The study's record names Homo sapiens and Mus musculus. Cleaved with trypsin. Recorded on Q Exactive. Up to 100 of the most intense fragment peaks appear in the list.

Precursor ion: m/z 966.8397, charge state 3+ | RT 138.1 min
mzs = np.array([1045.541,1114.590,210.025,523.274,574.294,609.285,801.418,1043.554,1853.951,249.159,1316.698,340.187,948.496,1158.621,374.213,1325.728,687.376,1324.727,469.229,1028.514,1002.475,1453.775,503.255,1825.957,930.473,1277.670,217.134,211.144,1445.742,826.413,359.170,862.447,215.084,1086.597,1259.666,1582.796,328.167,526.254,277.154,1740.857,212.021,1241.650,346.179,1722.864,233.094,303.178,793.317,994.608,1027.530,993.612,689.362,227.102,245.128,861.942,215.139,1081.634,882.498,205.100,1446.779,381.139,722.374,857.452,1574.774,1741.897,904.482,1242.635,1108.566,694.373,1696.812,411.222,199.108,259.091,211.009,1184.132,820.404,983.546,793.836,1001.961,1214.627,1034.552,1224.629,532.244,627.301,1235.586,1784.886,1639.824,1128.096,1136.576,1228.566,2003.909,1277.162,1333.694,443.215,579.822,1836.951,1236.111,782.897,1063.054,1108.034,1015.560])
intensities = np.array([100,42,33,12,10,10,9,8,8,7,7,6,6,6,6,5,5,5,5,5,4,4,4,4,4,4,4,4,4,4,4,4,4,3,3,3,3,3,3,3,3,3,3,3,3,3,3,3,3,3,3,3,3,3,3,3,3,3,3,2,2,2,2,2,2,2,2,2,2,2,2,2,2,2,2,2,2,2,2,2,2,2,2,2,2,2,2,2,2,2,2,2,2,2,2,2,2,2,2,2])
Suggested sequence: MTLADIERIAPLEEGTLPFNLAEAQR - 99%
PTMs: none
Chemical formula: C127H208N34O41S
Intensity explained: 72%
Cleavages seen: 21 of 25
Organism: Homo sapiens
Precursor neutral mass: 2897.497 Da
Assignments:
* 205.100 = a_2
* 211.144 = internal PL
* 215.084 = b_2-H2O
* 215.139 = internal TL
* 217.134 = internal PF-CO
* 233.094 = b_2
* 245.128 = internal PF
* 259.091 = internal EE
* 303.178 = y_2
* 328.167 = b_3-H2O
* 340.187 = internal PLE
* 346.179 = b_3
* 359.170 = internal PFN
* 374.213 = y_3
* 411.222 = internal APLE
* 469.229 = internal PLEE
* 503.255 = y_4
* 523.274 = y_9^2
* 532.244 = b_5
* 574.294 = y_5
* 579.822 = y_10^2
* 627.301 = internal PLEEGT
* 687.376 = y_6
* 782.897 = b_14-H2O^2
* 801.418 = y_7
* 861.942 = b_16-H2O^2
* 862.447 = b_16-H2O^2 isotope
* 930.473 = b_8
* 948.496 = y_8
* 1015.560 = a_9
* 1027.530 = y_9-H2O
* 1028.514 = y_9-NH3
* 1043.554 = b_9
* 1045.541 = y_9
* 1063.054 = y_19^2
* 1086.597 = a_10
* 1114.590 = b_10
* 1158.621 = y_10
* 1184.132 = y_21^2
* 1241.650 = y_22^2
* 1242.635 = y_11-NH3
* 1259.666 = y_11
* 1277.162 = y_23^2
* 1277.670 = y_23^2 isotope
* 1316.698 = y_12
* 1324.727 = b_12
* 1325.728 = b_12 isotope
* 1333.694 = y_24^2
* 1445.742 = y_13
* 1453.775 = b_13
* 1574.774 = y_14
* 1582.796 = b_14
* 1639.824 = b_15
* 1722.864 = b_16-H2O
* 1740.857 = b_16
* 1784.886 = y_16
* 1825.957 = a_17
* 1836.951 = b_17-NH3
* 1853.951 = b_17